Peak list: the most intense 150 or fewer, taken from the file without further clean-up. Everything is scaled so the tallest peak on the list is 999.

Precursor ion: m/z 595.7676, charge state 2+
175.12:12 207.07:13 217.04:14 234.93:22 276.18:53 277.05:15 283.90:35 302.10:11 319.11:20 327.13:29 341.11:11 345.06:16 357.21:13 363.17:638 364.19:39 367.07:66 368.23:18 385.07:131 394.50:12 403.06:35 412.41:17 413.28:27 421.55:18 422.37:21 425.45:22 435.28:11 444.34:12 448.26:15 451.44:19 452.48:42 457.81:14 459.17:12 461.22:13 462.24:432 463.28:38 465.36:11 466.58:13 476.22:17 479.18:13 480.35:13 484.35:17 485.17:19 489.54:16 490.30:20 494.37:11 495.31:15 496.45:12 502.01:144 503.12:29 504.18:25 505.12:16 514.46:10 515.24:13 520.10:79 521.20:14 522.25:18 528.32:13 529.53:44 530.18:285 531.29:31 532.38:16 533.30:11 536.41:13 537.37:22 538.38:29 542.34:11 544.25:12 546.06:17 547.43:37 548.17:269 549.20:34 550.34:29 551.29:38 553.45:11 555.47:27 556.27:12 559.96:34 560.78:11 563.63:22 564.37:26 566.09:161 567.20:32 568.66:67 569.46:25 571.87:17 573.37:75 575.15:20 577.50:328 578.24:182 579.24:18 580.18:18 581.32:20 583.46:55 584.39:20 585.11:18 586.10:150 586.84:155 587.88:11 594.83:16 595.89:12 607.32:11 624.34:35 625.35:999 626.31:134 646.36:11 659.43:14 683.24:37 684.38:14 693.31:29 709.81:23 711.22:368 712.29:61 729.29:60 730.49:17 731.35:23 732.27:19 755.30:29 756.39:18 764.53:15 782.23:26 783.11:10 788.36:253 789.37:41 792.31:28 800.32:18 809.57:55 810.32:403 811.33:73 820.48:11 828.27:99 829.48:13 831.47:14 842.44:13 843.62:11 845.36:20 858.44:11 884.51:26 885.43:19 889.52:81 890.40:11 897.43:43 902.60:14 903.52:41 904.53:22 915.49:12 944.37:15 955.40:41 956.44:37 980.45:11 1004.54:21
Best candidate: EGDTYYVSTR [0.99]
Elemental formula: C51H75N13O20
Precursor mass error: -3.8 ppm
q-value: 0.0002
Precursor neutral mass: 1189.521 Da
Peak annotations: 276.18 [y2+], 363.17 [y3+], 364.19 [y3+ M+1], 385.07 [b4-H2O+], 403.06 [b4+], 462.24 [y4+], 463.28 [y4+ M+1], 548.17 [b5-H2O+], 549.20 [b5-H2O+ M+1], 566.09 [b5+], 567.20 [b5+ M+1], 586.84 [p-H2O++], 625.35 [y5+], 626.31 [y5+ M+1], 711.22 [b6-H2O+], 712.29 [b6-H2O+ M+1], 729.29 [b6+], 730.49 [b6+ M+1], 788.36 [y6+], 789.37 [y6+ M+1], 810.32 [b7-H2O+], 811.33 [b7-H2O+ M+1], 828.27 [b7+], 889.52 [y7+], 890.40 [y7+ M+1], 897.43 [b8-H2O+], 1004.54 [y8+]

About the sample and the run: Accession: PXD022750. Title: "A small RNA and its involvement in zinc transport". Organism(s): Haloferax volcanii. Sample details: strain: H66; genotype: wild type; material: cells; extract: cytosolic fraction; medium: Hv-Ca medium with uracil; time: exponential phase (OD650 0.6-0.74). Digestion was done with trypsin. Instrument = LTQ Orbitrap Velos; fragmentation = CID. Fragment masses are of low resolution, good to about 0.5 m/z.